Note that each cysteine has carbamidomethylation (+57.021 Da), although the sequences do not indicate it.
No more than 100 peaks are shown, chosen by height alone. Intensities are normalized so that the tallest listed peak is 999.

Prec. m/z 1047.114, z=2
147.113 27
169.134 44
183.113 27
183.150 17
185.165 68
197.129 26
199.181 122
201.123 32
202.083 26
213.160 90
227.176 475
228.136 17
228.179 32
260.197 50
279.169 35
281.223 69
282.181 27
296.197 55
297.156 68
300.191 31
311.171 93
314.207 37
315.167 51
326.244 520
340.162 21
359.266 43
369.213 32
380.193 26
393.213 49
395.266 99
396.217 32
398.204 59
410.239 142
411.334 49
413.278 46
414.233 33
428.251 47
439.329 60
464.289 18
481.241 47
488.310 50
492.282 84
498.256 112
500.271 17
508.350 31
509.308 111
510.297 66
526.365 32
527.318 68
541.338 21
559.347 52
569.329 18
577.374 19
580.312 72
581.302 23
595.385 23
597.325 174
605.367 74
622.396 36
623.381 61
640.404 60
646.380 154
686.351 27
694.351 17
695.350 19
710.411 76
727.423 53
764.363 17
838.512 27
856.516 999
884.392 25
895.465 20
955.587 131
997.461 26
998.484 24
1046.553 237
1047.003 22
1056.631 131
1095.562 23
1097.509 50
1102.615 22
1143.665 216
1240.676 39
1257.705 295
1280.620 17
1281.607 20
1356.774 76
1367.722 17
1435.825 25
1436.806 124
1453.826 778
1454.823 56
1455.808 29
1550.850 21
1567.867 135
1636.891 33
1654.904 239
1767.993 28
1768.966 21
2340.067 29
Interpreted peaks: 147.113 = y1, 169.134 = int PV-CO, 183.113 = int IS-H2O, 185.165 = int LV-CO, 197.129 = int PV, 199.181 = a2, 201.123 = int IS, 202.083 = int SN, 213.160 = int LV, 227.176 = b2, 228.179 = b2 M+1, 260.197 = y2, 282.181 = int VIS-H2O, 297.156 = int ISN-H2O, 300.191 = int VIS, 311.171 = int NPV, 315.167 = int ISN, 326.244 = b3, 359.266 = y3, 369.213 = int PISA, 398.204 = int SNPV, 411.334 = a4, 413.278 = int LVIS, 414.233 = int VISN, 439.329 = b4, 488.310 = y4, 498.256 = int PISAE, 508.350 = b5-H2O, 526.365 = b5, 541.338 = y5-H2O, 559.347 = y5, 597.325 = int PISAEV, 622.396 = b6-H2O, 623.381 = b6-NH3, 640.404 = b6, 646.380 = y6, 727.423 = y14^2, 838.512 = y8-H2O, 856.516 = y8, 955.587 = y9, 1056.631 = y10, 1143.665 = y11, 1240.676 = y12-NH3, 1257.705 = y12, 1356.774 = y13, 1435.825 = y14-H2O, 1436.806 = y14-NH3, 1453.826 = y14, 1454.823 = y14 M+1, 1550.850 = y15-NH3, 1567.867 = y15, 1636.891 = y16-H2O, 1654.904 = y16, 1767.993 = y17
Top hit: ILVISNPVNSTVPISAEVLK (prob. 99%)
Modified residues: none; Intensity explained: 76%; Bond coverage: 17 of 19; Protein: Malate dehydrogenase (SMACR_07106, A0A8S8ZPP0); Organism: Sordaria macrospora; Neutral mass: 2092.213 Da; Termini: one end was not made by the enzyme; Residues whose order the peaks leave open: P13-I14

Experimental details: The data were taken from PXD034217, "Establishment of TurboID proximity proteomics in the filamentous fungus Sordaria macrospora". The sample originates from Sordaria macrospora. The sample: material: mycelium; medium: Sordaria Westergaard's medium with 50 nM biotin and 40 mg/L arginine; time: 4 days growth; treatment: biotin boost 10 µM, 30 min; extract: biotin affinity purification (Strep-Tactin). Digestion: trypsin. What were the spectra measured on? Q Exactive HF. Charge deconvolution was applied to those fragments whose charge was readable.